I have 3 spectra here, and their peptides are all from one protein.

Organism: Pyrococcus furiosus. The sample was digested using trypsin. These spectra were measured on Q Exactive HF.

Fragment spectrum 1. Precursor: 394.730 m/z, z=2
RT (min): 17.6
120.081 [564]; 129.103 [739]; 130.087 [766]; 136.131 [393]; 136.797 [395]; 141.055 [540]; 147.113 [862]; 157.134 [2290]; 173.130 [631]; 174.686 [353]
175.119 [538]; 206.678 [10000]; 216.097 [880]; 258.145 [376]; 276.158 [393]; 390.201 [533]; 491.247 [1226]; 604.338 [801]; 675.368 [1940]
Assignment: IALTNEK
How sure: very high
Fragment annotation: 147.113 -> y1; 276.158 -> y2; 390.201 -> y3; 491.247 -> y4; 604.338 -> y5; 675.368 -> y6; 129.103 -> y1-H2O; 130.087 -> y1-NH3; 258.145 -> y2-H2O; 157.134 -> a2

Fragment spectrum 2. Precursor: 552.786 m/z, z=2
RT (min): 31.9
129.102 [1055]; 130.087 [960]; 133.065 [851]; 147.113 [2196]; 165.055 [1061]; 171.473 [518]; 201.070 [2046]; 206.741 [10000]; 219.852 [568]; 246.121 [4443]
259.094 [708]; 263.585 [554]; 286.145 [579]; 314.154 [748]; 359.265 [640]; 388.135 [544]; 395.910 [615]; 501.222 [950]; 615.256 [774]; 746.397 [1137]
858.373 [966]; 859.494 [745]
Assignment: MNIEEEIVK
How sure: very high
Fragment annotation: 147.113 -> y1; 359.265 -> y3; 746.397 -> y6; 859.494 -> y7; 129.102 -> y1-H2O; 130.087 -> y1-NH3

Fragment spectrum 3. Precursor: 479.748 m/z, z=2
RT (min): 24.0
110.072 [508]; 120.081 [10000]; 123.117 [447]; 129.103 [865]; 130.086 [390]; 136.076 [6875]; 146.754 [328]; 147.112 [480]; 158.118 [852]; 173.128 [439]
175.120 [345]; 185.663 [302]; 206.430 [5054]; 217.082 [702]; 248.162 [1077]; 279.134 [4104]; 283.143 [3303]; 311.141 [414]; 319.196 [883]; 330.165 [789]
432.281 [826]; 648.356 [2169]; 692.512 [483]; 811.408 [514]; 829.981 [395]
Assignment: FYSELATK
How sure: very high
Fragment annotation: 147.112 -> y1; 248.162 -> y2; 319.196 -> y3; 432.281 -> y4; 648.356 -> y6; 811.408 -> y7; 311.141 -> b2; 129.103 -> y1-H2O; 130.086 -> y1-NH3; 283.143 -> a2; 217.082 -> internal SE; 330.165 -> internal SEL; 120.081 -> Imm-F; 136.076 -> Imm-Y

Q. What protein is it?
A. Rubrerythrin diiron-binding domain-containing protein (PF1196, Q8U1L0).

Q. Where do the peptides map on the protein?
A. MNIEEEIVK (1-9), FYSELATK (33-40), IALTNEK (103-109).

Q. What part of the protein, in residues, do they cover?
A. Coverage: 24 of 184 residues, 13%.